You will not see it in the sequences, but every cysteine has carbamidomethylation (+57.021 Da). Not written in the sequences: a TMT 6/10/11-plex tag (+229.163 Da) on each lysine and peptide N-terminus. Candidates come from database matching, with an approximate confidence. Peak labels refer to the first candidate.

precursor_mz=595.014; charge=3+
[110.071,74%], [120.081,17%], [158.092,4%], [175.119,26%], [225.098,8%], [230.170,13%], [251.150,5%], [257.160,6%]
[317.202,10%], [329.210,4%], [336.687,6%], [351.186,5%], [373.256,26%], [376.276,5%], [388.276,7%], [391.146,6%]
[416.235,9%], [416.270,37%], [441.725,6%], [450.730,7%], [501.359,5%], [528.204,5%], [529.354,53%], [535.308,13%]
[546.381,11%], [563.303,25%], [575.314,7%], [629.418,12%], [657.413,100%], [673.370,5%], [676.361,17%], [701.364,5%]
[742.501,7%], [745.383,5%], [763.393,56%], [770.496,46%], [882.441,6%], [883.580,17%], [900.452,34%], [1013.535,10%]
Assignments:
- 175.119: y1
- 373.256: y3
- 575.314: y5
- 676.361: y6
- 763.393: y7
- 900.452: y8
- 450.730: y8^2
- 1013.535: y9
- 317.202: b1
- 416.270: b2
- 529.354: b3
- 657.413: b4
- 770.496: b5
- 883.580: b6
- 158.092: y1-17
- 257.160: y2-17
- 745.383: y7-18
- 882.441: y8-18
- 441.725: y8-18^2
- 388.276: a2
- 501.359: a3
- 629.418: a4
- 742.501: a5
- 225.098: internal HS
- 251.150: internal LH
- 391.146: internal STSD
- 110.071: immonium H
- 230.170: cleaved tag
Candidate: SVLQLLHSTSDVVR
Confidence: very high
Next best: none in contention
Mods: only the fixed ones
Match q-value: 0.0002
Neutral mass: 1782.020 Da
Residues the ladder does not order: S10-D11

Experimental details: The study covers Homo sapiens and Mus musculus. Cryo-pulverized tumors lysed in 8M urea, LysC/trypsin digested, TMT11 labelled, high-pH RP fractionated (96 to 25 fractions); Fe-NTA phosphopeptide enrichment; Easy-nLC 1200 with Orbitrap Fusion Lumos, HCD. Sample conditions: material: patient-derived xenograft tumor; clinical group: ER-positive breast cancer; fraction: 04. The peptides result from digestion with trypsin. Fragmentation by HCD.